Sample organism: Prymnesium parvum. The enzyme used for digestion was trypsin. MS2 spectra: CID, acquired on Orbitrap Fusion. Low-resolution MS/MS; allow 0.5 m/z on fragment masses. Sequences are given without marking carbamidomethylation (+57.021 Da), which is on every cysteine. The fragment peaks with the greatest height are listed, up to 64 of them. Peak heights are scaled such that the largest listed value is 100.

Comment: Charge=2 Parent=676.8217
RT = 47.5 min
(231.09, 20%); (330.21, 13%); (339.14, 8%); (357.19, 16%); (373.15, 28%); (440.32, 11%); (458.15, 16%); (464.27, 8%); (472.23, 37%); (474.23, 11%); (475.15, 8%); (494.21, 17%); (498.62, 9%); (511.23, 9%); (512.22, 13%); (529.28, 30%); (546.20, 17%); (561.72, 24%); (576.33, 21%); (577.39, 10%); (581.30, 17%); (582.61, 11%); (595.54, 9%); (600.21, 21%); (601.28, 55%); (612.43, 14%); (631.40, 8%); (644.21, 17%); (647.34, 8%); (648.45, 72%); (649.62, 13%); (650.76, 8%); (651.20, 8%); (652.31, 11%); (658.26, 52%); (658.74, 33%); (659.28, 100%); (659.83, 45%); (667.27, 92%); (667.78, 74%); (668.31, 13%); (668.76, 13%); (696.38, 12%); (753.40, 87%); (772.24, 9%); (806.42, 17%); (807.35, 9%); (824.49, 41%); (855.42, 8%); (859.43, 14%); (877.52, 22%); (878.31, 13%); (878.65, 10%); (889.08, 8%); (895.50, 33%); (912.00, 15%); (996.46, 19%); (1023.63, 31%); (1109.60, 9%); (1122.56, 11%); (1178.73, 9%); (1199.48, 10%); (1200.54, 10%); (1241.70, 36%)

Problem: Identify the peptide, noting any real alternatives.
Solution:
1. TEVQAAGDSFTAR (0.99)

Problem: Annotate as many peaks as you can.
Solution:
231.09 b2
330.21 b3
440.32 b4-H2O
458.15 b4
494.21 y4
511.23 b5-H2O
512.22 b5-NH3
529.28 b5
581.30 y5
600.21 b6
667.78 precursor-H2O^2
696.38 y6
753.40 y7
772.24 b8
806.42 y8-H2O
824.49 y8
859.43 b9
895.50 y9
1023.63 y10
1122.56 y11

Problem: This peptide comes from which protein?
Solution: Coenzyme Q-binding protein COQ10 START domain-containing protein (AB1Y20_004824, A0AB34J0D4), residues 153 to 165.

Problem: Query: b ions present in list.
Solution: b2, b3, b4, b5, b6, b8 and b9.

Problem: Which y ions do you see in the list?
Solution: y4, y5, y6, y7, y8, y9, y10 and y11.